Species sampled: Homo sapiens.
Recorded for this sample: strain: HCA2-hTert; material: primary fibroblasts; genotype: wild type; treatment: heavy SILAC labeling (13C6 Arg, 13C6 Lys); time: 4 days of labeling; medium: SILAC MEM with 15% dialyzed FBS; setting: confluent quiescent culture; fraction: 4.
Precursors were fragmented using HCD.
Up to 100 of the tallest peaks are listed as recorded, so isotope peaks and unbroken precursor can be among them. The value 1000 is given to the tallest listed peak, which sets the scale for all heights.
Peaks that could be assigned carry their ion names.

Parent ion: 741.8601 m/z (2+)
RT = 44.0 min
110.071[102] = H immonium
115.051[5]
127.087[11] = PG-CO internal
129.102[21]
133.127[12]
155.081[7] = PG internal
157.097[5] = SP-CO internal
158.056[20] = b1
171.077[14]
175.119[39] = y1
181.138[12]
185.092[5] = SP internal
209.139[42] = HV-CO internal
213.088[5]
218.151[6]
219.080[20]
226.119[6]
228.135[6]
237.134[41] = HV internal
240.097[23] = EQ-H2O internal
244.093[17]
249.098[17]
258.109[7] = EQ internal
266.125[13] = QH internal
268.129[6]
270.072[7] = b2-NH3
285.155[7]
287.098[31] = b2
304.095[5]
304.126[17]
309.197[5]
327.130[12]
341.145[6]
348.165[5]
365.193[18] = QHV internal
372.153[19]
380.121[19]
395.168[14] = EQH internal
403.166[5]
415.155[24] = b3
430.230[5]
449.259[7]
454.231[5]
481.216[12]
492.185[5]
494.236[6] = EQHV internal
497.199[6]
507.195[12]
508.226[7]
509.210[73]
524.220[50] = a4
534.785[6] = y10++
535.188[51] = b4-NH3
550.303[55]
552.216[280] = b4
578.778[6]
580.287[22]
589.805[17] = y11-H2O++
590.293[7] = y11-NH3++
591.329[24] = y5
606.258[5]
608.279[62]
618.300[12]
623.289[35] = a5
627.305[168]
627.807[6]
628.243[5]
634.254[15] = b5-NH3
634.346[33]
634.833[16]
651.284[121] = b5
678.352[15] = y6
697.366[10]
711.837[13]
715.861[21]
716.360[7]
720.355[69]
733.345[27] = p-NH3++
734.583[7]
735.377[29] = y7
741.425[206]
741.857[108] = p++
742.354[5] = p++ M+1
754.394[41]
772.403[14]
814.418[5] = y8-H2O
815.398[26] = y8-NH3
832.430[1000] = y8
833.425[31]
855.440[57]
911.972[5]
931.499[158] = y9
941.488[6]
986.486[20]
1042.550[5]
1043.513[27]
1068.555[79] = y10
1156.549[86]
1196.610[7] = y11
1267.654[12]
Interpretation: [+43.0058]-NEQHVPGSPFTAR - 99%
Modified residues: carbamylation on the N-terminus
Formula: C63H95N21O21
Error: +3.0 ppm
Explained intensity: 64%
Protein match: Filamin-A (FLNA, P21333)
Protein positions: 1939-1951
Taxon: Homo sapiens